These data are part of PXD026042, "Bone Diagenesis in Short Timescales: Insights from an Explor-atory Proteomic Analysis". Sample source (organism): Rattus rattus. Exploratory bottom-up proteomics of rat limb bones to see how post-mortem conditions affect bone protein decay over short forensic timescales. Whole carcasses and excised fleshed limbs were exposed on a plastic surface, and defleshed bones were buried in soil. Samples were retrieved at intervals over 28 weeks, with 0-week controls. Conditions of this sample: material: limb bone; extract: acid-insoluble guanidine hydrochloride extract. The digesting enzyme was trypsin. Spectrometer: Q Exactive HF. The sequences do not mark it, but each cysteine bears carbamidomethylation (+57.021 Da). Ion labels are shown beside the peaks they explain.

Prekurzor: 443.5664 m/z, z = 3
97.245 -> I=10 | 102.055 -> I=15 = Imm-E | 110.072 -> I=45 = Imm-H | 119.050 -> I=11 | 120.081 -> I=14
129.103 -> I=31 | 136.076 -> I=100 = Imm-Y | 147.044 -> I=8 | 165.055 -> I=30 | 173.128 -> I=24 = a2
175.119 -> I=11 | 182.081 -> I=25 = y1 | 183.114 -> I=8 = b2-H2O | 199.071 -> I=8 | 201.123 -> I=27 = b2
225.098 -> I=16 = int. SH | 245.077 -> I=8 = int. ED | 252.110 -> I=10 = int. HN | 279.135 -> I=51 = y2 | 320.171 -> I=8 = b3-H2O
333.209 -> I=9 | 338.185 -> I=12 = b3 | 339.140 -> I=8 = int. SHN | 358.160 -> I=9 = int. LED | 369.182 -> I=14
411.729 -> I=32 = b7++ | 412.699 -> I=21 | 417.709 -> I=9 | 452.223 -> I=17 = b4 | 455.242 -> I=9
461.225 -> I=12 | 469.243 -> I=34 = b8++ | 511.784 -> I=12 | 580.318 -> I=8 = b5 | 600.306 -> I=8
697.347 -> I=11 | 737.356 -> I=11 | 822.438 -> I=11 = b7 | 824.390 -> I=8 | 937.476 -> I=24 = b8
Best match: ISHNKLEDIPY
How sure: 0.99
Modifications: none; Chemical formula: C60H93N15O19; Error: +0.1 ppm; Share of listed intensity explained: 67%; Measured neutral mass: 1327.677 Da; Termini: one end was not made by the enzyme; Order not shown by the fragments: I1-S2, L6-E7